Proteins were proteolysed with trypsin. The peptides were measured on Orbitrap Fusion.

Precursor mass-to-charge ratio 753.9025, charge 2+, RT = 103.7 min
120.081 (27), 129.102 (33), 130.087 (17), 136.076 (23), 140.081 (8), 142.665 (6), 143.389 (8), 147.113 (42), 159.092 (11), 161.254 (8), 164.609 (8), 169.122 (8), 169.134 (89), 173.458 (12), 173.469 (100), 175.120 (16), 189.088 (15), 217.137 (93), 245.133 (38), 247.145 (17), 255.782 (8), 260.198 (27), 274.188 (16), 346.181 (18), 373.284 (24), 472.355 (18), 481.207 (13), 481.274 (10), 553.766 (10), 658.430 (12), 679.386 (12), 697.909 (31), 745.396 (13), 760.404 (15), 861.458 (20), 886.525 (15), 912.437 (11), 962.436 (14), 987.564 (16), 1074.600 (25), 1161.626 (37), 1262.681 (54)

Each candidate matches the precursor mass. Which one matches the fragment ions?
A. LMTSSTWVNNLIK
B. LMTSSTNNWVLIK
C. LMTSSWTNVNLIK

B, namely LMTSSTNNWVLIK.

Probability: 99%
Interpreted peaks: y1 = 147.113 | y2 = 260.198 | y3 = 373.284 | y4 = 472.355 | y5 = 658.430 | y7 = 886.525 | y8 = 987.564 | y9 = 1074.600 | y10 = 1161.626 | y11 = 1262.681 | b2 = 245.133 | b3 = 346.181 | y1-H2O = 129.102 | y1-NH3 = 130.087 | a2 = 217.137 | prec-NH3^2+ = 745.396 | int TS = 189.088 | immonium W = 159.092